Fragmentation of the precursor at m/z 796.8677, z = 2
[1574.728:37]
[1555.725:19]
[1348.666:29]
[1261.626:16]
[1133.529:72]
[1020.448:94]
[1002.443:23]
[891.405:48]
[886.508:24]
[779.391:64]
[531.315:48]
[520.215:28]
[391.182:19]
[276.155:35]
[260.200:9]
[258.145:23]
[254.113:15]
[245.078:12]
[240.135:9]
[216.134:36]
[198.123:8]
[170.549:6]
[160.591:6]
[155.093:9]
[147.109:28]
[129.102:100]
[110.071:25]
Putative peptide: EDSKIESADNLDEK
Conf.: high, 99%
Mods: none
Molecular formula: C64H105N17O30
Precursor mass error: -0.3 ppm
Bond coverage: 7 of 13
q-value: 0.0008
Labelled peaks:
- y1-H2O+, 129.102
- y9+, 1020.448
- y10+, 1133.529
- y8+, 891.405
- internal-SK, 216.134
- y2+, 276.155
- y12+, 1348.666
- y2-H2O+, 258.145
- y9-H2O+, 1002.443
- y3+, 391.182
- y11+, 1261.626
- b2+, 245.078
- internal-SK-H2O, 198.123

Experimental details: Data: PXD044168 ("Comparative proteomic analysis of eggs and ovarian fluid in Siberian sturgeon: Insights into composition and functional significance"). This sample is of Acipenser baerii origin. Protease: trypsin. The measurements were made on Orbitrap Exploris 480.